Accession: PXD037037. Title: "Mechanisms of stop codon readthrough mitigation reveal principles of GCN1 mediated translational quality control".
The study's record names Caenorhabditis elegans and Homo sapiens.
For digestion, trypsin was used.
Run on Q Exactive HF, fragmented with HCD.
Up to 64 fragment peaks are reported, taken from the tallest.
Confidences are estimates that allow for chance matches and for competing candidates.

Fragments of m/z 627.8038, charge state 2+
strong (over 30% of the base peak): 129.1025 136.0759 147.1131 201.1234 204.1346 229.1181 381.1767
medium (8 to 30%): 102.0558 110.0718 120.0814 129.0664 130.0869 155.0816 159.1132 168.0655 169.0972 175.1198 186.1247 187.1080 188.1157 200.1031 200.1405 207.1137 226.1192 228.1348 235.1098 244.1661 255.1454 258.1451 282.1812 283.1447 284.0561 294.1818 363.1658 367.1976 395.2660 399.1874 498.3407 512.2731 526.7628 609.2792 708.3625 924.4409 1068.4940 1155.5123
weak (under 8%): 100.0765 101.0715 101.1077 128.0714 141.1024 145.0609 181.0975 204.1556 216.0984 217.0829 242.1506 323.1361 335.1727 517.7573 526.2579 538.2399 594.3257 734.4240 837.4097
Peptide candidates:
* VSGSSENSNVFK 0.99
PTMs: none; Chemical formula: C52H83N15O21; Calculated monoisotopic mass: 1253.5888 Da; Precursor mass error: +3.4 ppm; Share of listed intensity explained: 32%; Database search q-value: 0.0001; From protein: DOMON domain-containing protein (C13B4.1, A0A486WXC8); Neutral mass: 1253.593 Da
Interpreted peaks: 101.1077 imm. K | 102.0558 imm. E | 120.0814 imm. F | 129.1025 y1-H2O | 130.0869 y1-NH3 | 147.1131 y1 | 159.1132 a2 | 169.0972 b2-H2O | 187.1080 b2 | 226.1192 b3-H2O | 294.1818 y2 | 594.3257 y5 | 708.3625 y6 | 837.4097 y7 | 924.4409 y8 | 1068.4940 y10 | 1155.5123 y11